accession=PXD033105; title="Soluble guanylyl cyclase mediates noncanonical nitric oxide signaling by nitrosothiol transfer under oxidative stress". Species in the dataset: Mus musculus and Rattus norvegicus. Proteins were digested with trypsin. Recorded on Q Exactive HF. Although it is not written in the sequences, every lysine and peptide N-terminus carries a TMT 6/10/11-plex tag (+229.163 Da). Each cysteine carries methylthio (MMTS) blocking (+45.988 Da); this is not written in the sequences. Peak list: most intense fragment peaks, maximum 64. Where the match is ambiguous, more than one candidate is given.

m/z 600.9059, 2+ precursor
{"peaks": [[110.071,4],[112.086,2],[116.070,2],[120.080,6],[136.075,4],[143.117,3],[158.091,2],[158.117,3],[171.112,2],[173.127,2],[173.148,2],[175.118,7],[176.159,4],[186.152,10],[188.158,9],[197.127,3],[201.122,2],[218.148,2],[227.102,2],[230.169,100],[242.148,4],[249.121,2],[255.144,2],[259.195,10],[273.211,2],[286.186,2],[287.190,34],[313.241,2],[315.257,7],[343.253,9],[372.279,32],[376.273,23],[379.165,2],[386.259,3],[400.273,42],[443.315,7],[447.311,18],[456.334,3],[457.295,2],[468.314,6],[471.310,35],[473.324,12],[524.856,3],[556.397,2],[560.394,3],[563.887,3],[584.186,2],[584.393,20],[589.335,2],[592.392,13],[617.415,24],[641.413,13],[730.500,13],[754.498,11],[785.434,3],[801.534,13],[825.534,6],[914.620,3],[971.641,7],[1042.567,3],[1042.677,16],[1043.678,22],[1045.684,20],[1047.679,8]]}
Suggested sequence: GLALGIAK (99%)
Formula: C50[13C]8H103N11[15N]2O13 | Backbone bonds with an ion: 7 of 7 | Neutral mass: 1199.797 Da | Residues whose order the peaks leave open: none
Ion assignments: 230.169 (intact tag), 400.273 (b2), 471.310 (b3), 287.190 (b1), 372.279 (a2), 617.415 (y4), 376.273 (y1), 584.393 (b4), 447.311 (y2), 730.500 (y5), 592.392 (p-17^2), 801.534 (y6), 641.413 (b5), 754.498 (b6), 259.195 (a1), 443.315 (a3), 825.534 (b7), 242.148 (ALG internal), 560.394 (y3), 143.117 (LG-28 internal), 914.620 (y7), 556.397 (a4), 171.112 (LG internal)